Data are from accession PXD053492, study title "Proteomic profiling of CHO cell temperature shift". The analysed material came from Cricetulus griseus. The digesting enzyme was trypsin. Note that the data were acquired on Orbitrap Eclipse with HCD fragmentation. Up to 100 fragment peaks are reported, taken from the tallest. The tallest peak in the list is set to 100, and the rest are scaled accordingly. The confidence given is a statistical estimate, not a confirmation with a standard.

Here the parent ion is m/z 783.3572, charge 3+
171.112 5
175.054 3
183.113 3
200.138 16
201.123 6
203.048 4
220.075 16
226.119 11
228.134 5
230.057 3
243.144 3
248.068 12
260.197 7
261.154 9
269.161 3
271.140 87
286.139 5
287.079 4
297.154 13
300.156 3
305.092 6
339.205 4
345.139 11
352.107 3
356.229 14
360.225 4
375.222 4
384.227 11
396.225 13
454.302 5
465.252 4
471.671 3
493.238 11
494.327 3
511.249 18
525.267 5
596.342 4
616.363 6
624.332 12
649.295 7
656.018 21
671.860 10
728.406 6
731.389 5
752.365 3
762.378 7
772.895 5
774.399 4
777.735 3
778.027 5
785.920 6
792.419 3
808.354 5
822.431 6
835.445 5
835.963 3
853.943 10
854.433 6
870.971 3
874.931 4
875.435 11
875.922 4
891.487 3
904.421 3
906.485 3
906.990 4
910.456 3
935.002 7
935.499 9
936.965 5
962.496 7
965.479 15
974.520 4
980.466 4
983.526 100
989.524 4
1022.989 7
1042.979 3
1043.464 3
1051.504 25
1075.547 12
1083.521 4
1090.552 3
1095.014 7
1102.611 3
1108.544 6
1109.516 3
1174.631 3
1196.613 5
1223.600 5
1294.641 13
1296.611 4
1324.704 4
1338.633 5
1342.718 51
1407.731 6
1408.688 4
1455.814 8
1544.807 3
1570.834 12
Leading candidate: C[Carbamidomethyl]SGNGGGDVHLGFQSLLC[Carbamidomethyl]EVNK 99%
Formula: C97H154N30O34S2
Intensity explained: 15%
Bonds covered: 14 of 21
Measured neutral mass: 2347.050 Da
Assignments:
a2 220.075
y18++ 965.479
y11 1294.641
b2 248.068
y2 261.154
y8 962.496
y6 762.378
y5 649.295
y14++ 822.431
b3 305.092
y12 1407.731
y13++ 772.895
y17++ 936.965
b3-H2O 287.079
y3 360.225
b2-H2O 230.057
y9 1090.552
y2-H2O 243.144